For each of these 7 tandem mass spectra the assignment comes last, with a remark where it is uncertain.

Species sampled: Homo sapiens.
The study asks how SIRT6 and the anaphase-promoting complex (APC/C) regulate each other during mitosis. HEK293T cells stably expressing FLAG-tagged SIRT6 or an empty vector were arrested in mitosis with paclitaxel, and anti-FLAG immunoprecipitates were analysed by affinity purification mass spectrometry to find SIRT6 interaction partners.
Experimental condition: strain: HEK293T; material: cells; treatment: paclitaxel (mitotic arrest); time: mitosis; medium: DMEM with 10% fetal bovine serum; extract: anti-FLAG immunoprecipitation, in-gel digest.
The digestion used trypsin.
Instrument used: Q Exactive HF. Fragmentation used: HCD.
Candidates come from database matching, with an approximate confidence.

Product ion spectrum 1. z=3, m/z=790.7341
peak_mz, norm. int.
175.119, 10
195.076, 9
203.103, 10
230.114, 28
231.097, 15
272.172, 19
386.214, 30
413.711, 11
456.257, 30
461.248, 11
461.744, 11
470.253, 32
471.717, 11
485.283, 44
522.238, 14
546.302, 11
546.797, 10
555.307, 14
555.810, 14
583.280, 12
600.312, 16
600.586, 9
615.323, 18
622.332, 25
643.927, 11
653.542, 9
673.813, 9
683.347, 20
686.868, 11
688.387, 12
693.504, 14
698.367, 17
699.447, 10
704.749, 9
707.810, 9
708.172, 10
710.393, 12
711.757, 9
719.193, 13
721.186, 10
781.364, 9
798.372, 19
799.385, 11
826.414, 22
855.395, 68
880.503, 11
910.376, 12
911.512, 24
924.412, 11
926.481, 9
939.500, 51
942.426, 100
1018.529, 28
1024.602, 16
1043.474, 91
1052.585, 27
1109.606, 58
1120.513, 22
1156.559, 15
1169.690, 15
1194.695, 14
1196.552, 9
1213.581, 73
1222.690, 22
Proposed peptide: unidentified

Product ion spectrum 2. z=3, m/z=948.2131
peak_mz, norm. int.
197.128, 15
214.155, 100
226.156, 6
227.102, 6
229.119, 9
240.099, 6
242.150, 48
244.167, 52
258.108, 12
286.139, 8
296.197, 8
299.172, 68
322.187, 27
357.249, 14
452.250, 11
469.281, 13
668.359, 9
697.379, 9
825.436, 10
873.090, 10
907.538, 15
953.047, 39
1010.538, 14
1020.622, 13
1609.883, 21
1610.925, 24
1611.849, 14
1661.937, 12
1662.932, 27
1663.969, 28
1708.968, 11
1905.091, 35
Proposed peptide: (+57.02)-ALGLGVEQLPVVFEDVVLHQATILPK, probability 0.40
Peaks accounted for: int. PV = 197.128; a2+ = 214.155; y2-H2O+ = 226.156; int. VE = 229.119; int. EQ-H2O = 240.099; b2+ = 242.150; y2+ = 244.167; int. EQ = 258.108; int. GVE = 286.139; int. PVV = 296.197; b3+ = 299.172; y3+ = 357.249; b5+ = 469.281; b7+ = 697.379; b8+ = 825.436; y8+ = 907.538; y17++ = 953.047; y9+ = 1020.622; y14+ = 1609.883; y15+ = 1708.968; y17+ = 1905.091

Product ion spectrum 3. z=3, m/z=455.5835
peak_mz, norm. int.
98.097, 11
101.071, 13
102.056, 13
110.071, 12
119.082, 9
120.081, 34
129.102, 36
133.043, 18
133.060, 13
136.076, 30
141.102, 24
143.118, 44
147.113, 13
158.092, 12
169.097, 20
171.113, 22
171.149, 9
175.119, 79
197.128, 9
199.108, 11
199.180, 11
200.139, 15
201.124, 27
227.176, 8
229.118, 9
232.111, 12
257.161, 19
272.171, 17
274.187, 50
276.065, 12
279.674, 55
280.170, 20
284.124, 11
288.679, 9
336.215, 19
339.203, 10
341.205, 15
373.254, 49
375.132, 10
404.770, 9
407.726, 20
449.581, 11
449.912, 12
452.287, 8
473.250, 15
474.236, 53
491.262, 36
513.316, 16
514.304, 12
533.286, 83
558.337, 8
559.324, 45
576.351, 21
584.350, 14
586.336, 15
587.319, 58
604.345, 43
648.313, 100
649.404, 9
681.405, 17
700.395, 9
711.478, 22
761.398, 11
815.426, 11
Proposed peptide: QYK(+14.02)GIIDC(+57.02)VVR, probability 0.85
Intensity explained: 62%
Peaks accounted for: a1+ = 101.071; imm C(cam) = 133.043; imm Y = 136.076; int. GI-CO = 143.118; y1-NH3+ = 158.092; int. GI = 171.113; y1+ = 175.119; int. II-CO = 199.180; int. K(+14.02)G = 200.139; int. ID-CO = 201.124; int. II = 227.176; int. ID = 229.118; y2-NH3+ = 257.161; y2+ = 274.187; int. DC(+57.02) = 276.065; y3+ = 373.254; int. DC(+57.02)V = 375.132; b7-H2O++ = 407.726; precursor-H2O+++ = 449.581; precursor-NH3+++ = 449.912; b4-H2O+ = 473.250; b4-NH3+ = 474.236; b4+ = 491.262; y4+ = 533.286; a5+ = 576.351; b5-H2O+ = 586.336; b5-NH3+ = 587.319; b5+ = 604.345; y5+ = 648.313; y6+ = 761.398; b7-NH3+ = 815.426

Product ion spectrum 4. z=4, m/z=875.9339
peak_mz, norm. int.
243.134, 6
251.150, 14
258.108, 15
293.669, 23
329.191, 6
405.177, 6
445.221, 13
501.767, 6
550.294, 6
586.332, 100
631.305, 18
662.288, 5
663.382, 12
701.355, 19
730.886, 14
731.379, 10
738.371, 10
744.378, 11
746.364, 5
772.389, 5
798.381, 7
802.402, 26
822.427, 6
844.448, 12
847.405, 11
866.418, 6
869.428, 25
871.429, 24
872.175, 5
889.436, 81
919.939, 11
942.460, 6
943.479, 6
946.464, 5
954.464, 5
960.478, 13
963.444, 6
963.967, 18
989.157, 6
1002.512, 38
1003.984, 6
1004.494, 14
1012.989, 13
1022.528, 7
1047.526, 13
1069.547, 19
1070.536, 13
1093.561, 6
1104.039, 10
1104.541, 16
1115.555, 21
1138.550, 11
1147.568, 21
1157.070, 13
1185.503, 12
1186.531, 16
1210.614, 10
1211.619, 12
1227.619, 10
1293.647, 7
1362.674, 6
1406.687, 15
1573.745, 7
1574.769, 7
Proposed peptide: SSTFLSHSISNQANVHQSVISSWLSTDPAKDR at M+1, probability 0.80
Peaks accounted for: b3-H2O+ = 258.108; y5++ = 293.669; b4-H2O+ = 405.177; y8++ = 445.221; y9++ = 501.767; y5+ = 586.332; y6+ = 701.355; y13++ = 738.371; y7+ = 802.402; y15-H2O++ = 822.427; b8+ = 847.405; precursor-NH3++++ = 871.429; y8+ = 889.436; b17++ = 919.939; b9-H2O+ = 942.460; b18-H2O++ = 954.464; b9+ = 960.478; b18++ = 963.444; y9+ = 1002.512; b19-H2O++ = 1003.984; b28+++ = 1004.494; b19++ = 1012.989; b10+ = 1047.526; b20++ = 1069.547; y19++ = 1070.536; b21-H2O++ = 1104.039; b21-NH3++ = 1104.541; b22-H2O++ = 1147.568; y12+ = 1362.674; b15+ = 1573.745

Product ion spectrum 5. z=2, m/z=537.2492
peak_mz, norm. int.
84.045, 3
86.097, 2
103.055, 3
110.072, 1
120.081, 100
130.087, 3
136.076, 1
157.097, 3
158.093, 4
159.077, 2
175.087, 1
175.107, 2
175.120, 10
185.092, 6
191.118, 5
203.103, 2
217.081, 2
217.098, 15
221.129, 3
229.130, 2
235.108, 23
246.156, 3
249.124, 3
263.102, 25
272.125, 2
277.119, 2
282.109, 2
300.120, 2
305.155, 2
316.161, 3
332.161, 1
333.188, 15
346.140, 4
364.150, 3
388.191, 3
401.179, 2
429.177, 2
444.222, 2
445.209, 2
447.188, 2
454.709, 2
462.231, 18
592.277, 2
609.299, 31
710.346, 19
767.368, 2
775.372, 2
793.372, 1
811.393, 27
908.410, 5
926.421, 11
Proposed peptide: FDTTFESAR, probability 0.99
Intensity explained: 86% | From protein: NAD-dependent protein deacylase sirtuin-6 (SIRT6, Q8N6T7) | Species: Homo sapiens
Peaks accounted for: imm E-H2O = 84.045; imm F = 120.081; y1-NH3+ = 158.093; int. SA = 159.077; int. TT-CO = 175.107; y1+ = 175.120; int. TT-H2O = 185.092; int. TT = 203.103; int. DT = 217.081; int. TF-CO = 221.129; y2-NH3+ = 229.130; a2+ = 235.108; y2+ = 246.156; int. TF = 249.124; b2+ = 263.102; int. FE = 277.119; y5++ = 305.155; y3-NH3+ = 316.161; y3+ = 333.188; b3-H2O+ = 346.140; b3+ = 364.150; y4-H2O+ = 444.222; b4-H2O+ = 447.188; y8-H2O++ = 454.709; y4+ = 462.231; y5-NH3+ = 592.277; y5+ = 609.299; y6+ = 710.346; y7+ = 811.393; y8-H2O+ = 908.410; y8+ = 926.421

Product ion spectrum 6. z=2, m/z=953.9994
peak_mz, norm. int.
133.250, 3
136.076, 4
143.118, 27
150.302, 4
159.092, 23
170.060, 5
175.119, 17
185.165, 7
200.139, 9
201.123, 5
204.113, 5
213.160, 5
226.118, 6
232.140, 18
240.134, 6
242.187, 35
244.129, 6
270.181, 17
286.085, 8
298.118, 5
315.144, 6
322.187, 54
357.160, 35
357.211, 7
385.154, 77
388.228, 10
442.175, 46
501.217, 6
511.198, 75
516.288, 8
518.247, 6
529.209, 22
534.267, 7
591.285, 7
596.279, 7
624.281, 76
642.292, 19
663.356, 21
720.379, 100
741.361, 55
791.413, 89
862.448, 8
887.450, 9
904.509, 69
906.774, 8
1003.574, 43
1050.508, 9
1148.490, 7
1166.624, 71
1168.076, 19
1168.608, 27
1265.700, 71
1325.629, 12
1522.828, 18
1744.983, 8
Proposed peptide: C(+39.99)AAVGSIVYVLAGFQGVGR, probability 0.70
Peaks accounted for: imm Y = 136.076; y1+ = 175.119; int. IV-CO = 185.165; int. SI = 201.123; int. IV = 213.160; int. VGS-H2O = 226.118; y2+ = 232.140; int. VGS = 244.129; b3+ = 286.085; a4+ = 357.160; int. VGSI = 357.211; b4+ = 385.154; y4+ = 388.228; b5+ = 442.175; b6-H2O+ = 511.198; y5+ = 516.288; b6+ = 529.209; b7-H2O+ = 624.281; b7+ = 642.292; y6+ = 663.356; y7+ = 720.379; b8+ = 741.361; y8+ = 791.413; y9+ = 904.509; y10+ = 1003.574; y11+ = 1166.624; y12+ = 1265.700; y15+ = 1522.828

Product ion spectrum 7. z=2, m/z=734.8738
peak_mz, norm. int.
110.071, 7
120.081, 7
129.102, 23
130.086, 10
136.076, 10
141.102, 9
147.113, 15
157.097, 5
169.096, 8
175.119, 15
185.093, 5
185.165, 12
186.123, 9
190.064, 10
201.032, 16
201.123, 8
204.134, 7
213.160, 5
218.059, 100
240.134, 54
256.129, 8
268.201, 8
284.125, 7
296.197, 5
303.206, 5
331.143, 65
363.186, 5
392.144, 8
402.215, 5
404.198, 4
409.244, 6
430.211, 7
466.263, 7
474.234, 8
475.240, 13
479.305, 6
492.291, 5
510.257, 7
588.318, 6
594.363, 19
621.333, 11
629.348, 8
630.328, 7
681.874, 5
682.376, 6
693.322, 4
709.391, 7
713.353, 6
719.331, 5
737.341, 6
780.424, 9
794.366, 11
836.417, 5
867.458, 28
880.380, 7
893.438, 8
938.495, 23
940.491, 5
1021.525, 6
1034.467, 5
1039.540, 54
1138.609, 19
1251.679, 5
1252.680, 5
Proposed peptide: GC(+57.02)LVTASADK(+57.02)YVK, probability 0.35
Peaks accounted for: y1-H2O+ = 129.102; y1-NH3+ = 130.086; imm Y = 136.076; y1+ = 147.113; int. LV-CO = 185.165; a2+ = 190.064; int. VT = 201.123; int. LV = 213.160; b2+ = 218.059; b3+ = 331.143; a4+ = 402.215; y3+ = 409.244; b4+ = 430.211; int. C(+57.02)LVT = 474.234; y4+ = 594.363; y5+ = 709.391; y6+ = 780.424; y7+ = 867.458; y8+ = 938.495; y9-H2O+ = 1021.525; y9+ = 1039.540; y10+ = 1138.609